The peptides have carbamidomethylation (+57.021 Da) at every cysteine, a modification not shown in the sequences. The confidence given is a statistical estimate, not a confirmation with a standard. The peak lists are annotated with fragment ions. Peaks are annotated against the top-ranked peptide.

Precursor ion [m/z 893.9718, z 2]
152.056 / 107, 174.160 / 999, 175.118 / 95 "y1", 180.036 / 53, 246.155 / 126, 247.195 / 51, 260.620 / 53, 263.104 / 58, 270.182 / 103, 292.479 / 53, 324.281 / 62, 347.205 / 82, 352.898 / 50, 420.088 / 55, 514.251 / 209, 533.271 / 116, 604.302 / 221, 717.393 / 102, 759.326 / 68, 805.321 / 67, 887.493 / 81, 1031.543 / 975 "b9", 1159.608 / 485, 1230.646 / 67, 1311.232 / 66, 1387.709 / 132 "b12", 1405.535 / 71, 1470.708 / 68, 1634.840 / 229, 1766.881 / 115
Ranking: {"LLETAIDM(ox)KENIPQR": "toss-up, 60%"}

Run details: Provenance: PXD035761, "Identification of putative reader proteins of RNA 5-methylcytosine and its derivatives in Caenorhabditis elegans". The sample was sourced from Caenorhabditis elegans. Sample details: material: whole worm lysate, RNA bait pulldown; time: gravid adult; medium: NGM plates with E. coli HB101. Protease: trypsin. Mass spectrometer used: Q Exactive. Peaks come from MaxQuant's processed lists, in which most multiply charged fragments are given as 1+.